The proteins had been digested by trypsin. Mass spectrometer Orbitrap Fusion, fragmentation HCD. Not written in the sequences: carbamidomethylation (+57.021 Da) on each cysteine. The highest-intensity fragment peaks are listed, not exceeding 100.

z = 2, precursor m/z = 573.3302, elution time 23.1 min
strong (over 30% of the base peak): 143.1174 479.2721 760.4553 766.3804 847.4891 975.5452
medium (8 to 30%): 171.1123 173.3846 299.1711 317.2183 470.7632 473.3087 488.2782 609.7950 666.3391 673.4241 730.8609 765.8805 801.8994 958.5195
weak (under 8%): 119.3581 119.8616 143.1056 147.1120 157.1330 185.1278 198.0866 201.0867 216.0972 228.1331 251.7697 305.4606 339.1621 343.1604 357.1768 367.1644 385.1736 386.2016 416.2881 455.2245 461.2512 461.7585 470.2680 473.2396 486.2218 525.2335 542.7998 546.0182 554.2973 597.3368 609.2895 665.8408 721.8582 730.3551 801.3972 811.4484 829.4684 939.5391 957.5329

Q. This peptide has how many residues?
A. The peptide has 12 residues.

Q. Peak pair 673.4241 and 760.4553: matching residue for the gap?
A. Taking the difference yields 87.0312, in agreement with serine (S), residue mass 87.0320.

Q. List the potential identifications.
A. AVQSSVTGVGIK
How sure: secure, 99%

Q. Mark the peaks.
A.
847.4891 → y9
479.2721 → y10-H2O(2+)
975.5452 → y10
143.1174 → a2
760.4553 → y8
171.1123 → b2
673.4241 → y7
958.5195 → y10-NH3
473.3087 → y5
299.1711 → b3
488.2782 → y10(2+)
317.2183 → y3
957.5329 → y10-H2O
216.0972 → internal QS
147.1120 → y1
829.4684 → y9-H2O
554.2973 → b6-H2O
228.1331 → internal VQ
386.2016 → b4
455.2245 → b5-H2O
473.2396 → b5
198.0866 → internal QS-H2O
416.2881 → y4

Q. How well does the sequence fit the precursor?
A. A theoretical m/z of 573.3299 puts the error at +0.6 ppm.

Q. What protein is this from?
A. DUF2510 domain-containing protein (FEAC_18830, A0A0D8FTW9), residues 192 to 203.

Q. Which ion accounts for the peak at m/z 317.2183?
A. It is y3 at m/z 317.2183: the last 3 residues (GIK), charge 1+.